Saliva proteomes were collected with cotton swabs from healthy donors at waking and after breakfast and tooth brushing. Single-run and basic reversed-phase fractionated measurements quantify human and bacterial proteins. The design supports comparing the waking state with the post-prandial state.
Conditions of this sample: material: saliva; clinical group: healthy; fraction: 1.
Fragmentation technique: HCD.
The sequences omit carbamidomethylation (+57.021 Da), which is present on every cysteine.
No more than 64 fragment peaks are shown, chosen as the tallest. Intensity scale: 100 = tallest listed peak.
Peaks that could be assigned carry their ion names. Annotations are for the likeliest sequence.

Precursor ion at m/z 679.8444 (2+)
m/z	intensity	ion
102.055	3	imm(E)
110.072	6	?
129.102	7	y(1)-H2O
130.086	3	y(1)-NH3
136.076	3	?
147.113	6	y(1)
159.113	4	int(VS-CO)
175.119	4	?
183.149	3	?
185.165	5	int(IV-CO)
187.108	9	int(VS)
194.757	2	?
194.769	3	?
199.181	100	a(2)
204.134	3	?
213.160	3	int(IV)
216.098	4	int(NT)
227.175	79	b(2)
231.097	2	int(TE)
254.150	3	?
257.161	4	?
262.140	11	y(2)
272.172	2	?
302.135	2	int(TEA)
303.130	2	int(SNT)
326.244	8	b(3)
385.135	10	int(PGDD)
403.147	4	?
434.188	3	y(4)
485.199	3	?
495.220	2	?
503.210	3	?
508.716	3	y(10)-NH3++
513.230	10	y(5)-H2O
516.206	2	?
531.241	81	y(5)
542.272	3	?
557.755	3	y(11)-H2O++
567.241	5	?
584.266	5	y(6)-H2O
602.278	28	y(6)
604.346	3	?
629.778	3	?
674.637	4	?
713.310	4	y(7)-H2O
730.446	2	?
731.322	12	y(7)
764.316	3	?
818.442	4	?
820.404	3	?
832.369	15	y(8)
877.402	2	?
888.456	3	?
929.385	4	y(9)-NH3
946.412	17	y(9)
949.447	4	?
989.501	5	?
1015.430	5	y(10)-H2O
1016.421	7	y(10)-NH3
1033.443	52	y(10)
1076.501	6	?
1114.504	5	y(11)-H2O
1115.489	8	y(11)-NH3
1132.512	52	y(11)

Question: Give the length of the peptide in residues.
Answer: Residues: 13.

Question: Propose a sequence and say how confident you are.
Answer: LIVSNTEAPGDDK
How sure: 99%
Runners-up: none close

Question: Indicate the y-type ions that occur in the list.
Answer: y1, y2, y4, y5, y6, y7, y8, y9, y10 and y11.

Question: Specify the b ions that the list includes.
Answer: b2 and b3.